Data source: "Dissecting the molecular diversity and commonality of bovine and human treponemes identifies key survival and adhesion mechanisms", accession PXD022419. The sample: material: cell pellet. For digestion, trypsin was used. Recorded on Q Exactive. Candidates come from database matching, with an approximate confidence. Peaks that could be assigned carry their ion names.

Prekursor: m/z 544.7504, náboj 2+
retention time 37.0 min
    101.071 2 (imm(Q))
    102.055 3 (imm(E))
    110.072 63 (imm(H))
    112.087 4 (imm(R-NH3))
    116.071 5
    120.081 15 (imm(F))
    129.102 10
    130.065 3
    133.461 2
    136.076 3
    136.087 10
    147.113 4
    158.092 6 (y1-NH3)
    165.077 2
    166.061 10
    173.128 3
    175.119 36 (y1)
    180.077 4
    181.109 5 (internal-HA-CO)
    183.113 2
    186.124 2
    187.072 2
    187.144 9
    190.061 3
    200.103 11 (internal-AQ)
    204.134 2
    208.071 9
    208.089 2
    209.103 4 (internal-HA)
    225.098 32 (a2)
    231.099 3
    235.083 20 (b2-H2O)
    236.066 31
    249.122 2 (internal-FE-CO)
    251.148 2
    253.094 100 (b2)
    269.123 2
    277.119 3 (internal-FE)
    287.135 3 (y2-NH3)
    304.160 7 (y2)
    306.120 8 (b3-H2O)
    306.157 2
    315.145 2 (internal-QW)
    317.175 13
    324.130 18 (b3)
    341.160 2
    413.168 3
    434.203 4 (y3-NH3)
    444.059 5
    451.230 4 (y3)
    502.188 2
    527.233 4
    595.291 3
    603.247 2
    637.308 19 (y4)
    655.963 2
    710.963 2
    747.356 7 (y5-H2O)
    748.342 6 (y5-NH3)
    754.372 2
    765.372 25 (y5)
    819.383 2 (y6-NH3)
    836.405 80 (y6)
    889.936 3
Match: DHAQWFER
Probability: 0.99
Modified residues: none
Molecular formula: C49H65N15O14
Theoretical neutral mass: 1087.4835 Da
Share of listed intensity explained: 74%
Bonds covered: 6 of 7
Observed mass: 1087.486 Da